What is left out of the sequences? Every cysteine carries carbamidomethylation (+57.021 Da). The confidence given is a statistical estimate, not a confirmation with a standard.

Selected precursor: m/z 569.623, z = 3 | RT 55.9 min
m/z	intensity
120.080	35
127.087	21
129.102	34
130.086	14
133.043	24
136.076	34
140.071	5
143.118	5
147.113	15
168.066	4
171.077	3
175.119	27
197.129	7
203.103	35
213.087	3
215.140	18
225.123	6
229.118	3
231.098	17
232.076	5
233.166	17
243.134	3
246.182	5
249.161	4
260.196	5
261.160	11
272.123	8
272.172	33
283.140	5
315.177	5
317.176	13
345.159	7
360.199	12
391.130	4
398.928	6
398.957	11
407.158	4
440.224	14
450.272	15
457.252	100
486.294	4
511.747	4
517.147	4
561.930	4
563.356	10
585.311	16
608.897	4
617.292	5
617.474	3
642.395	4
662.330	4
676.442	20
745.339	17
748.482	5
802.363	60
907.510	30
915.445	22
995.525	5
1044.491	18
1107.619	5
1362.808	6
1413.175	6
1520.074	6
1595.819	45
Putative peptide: TSTIFIELGCQPGQR - 99%
Elemental formula: C73H119N21O24S
Monoisotopic mass: 1705.8458 Da
Bonds covered: 8 of 14
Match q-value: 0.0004
Annotated peaks:
Imm-F	120.080
Imm-C(cam)	133.043
b2-18	171.077
y1	175.119
b3-18	272.123
int. QPG	283.140
y3	360.199
y4-17	440.224
y4	457.252
y5	585.311
y6	745.339
y7	802.363
y8	915.445
y9	1044.491
Looks chimeric with: TECALLGFVK/2 at m/z 569.30, with y1 147.113, b2 231.098, y2 246.182, b3 391.130, y4 450.272, y5 563.356, y6 676.442, y8 907.510

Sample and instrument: Species of origin: Schistosoma mansoni. Conditions of this sample: material: esophageal fragment; time: adult, 45 days after mouse infection. Digestion enzyme: trypsin.